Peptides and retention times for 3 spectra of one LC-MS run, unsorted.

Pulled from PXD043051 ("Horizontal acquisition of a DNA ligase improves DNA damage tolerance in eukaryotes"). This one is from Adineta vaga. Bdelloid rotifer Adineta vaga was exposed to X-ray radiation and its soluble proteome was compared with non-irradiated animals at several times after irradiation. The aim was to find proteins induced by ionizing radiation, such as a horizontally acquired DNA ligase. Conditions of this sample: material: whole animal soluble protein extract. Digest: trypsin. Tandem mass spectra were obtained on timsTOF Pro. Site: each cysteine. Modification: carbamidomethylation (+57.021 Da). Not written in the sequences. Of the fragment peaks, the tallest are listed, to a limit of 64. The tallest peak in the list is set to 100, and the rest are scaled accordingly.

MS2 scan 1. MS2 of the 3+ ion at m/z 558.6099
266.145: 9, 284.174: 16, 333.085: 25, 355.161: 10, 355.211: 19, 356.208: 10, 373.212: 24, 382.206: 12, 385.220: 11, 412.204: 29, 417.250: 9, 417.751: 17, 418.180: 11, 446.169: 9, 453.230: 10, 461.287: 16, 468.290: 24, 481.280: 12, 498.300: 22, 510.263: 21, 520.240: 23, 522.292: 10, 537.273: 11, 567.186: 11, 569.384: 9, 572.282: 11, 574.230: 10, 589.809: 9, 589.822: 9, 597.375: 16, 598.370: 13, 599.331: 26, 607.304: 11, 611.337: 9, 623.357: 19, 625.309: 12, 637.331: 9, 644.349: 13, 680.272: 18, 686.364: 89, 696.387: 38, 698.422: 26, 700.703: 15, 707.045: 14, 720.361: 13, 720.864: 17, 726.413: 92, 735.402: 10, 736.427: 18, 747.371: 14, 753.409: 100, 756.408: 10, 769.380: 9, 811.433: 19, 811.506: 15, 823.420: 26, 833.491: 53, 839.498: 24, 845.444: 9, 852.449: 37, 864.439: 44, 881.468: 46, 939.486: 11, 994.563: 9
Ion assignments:
284.174 y2
355.211 y3
468.290 y4
599.331 y5
696.387 y6
753.409 y7
881.468 y8
720.361 y13++
520.240 b5
680.272 b6
864.439 y8-NH3
747.371 y14-NH3++
333.085 internal GDC
446.169 internal IGDC
453.230 internal MLAH
720.864 y13++ 13C
Call: YAIGDCIQGPMLAHK
Conf.: secure, 99%
Other possibilities: -
RT: 54.6 min

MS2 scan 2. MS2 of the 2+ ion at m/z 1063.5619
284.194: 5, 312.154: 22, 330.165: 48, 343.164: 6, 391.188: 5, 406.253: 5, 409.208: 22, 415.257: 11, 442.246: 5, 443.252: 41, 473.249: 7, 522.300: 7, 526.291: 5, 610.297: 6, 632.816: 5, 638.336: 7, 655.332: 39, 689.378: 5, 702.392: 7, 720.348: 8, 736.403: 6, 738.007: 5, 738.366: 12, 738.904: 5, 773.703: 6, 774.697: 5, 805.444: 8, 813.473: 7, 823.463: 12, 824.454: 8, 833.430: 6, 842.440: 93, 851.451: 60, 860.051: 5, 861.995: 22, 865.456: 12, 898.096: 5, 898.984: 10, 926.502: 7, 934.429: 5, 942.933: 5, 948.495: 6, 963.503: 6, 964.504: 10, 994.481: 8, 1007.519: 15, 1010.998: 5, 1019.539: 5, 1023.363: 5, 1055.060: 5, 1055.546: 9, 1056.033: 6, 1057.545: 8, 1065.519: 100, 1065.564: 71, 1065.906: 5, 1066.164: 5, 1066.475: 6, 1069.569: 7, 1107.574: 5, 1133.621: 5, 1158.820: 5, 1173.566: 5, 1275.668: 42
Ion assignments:
702.392 y6
865.456 y7
994.481 y8
1107.574 y9
1275.668 y11
638.336 y11++
736.403 y13++
842.440 y15++
898.984 y16++
963.503 y17++
330.165 b3
443.252 b4
655.332 b6
851.451 b8
948.495 b9
1019.539 b10
312.154 b3-H2O
522.300 b5-H2O
833.430 b8-H2O
415.257 a4
1055.060 p-NH3++
409.208 internal PDPV
Call: LSELPDPVPALEYAQSLQR
Conf.: secure, 99%
Other possibilities: -
RT: 83.0 min

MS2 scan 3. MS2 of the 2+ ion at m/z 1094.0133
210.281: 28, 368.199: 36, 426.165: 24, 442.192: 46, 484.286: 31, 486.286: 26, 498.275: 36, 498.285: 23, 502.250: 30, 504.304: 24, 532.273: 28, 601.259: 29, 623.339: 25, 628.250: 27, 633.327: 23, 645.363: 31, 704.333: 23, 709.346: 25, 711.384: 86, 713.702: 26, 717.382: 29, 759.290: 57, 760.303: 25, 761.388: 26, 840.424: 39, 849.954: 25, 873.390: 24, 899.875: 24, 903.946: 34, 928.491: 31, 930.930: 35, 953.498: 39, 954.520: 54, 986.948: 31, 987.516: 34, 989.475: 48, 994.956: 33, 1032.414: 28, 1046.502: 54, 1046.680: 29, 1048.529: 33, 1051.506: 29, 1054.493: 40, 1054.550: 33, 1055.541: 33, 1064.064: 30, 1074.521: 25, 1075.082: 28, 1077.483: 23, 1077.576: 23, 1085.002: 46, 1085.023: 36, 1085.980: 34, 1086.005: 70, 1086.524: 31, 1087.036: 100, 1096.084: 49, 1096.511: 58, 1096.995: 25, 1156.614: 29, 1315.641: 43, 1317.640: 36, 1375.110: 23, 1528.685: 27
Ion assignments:
498.275 y4
711.384 y6
840.424 y7
953.498 y8
1054.550 y9
1315.641 y11
994.956 y17++
442.192 b4
628.250 b6
759.290 b7
1032.414 b9
1085.002 p-H2O++
Call: PTNEADMLCTTIENVSHVR
Conf.: secure, 99%
Other possibilities: -
RT: 76.6 min